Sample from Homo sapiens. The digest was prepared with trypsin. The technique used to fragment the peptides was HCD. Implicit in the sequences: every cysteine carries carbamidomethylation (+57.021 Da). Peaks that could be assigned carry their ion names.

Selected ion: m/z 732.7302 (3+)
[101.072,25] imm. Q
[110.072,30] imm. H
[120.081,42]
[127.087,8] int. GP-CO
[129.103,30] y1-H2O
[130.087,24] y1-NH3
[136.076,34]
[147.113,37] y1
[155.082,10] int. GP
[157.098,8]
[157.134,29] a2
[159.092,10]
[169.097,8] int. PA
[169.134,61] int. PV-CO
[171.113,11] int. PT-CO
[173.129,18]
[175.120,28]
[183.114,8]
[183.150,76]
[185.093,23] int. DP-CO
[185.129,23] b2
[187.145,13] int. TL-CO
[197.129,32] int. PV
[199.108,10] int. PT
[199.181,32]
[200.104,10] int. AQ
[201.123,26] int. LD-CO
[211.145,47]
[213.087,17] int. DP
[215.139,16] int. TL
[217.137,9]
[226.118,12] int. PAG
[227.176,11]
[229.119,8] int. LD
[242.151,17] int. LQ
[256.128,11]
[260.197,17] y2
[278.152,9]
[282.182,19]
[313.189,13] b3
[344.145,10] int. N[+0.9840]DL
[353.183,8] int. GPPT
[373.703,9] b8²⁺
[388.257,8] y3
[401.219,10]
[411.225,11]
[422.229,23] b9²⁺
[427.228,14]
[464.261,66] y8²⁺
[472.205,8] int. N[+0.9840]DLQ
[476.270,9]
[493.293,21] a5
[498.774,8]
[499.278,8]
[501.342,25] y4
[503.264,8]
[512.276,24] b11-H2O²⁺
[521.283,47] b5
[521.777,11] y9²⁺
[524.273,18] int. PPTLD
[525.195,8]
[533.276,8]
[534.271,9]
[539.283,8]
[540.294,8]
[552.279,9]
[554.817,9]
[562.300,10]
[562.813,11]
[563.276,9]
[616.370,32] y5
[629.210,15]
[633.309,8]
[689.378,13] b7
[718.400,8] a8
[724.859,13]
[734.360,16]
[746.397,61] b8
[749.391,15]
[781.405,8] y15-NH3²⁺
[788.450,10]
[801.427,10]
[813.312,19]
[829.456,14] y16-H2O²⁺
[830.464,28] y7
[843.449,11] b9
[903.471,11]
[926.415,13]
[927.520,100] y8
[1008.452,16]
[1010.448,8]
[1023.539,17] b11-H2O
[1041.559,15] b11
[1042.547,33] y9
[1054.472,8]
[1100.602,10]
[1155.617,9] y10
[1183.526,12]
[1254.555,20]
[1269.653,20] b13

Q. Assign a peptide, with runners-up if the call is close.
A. LAQAHPAGPPTLDPVN[+0.9840]DLQLK, probability 0.99

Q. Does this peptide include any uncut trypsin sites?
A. None.

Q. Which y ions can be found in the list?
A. y1, y2, y3, y4, y5, y7, y8, y9 and y10.

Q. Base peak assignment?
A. m/z 927.520 is labelled y8, which refers to the last 8 residues (PVNDLQLK), charge 1+.

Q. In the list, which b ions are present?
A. b2, b3, b5, b7, b8, b9, b11 and b13.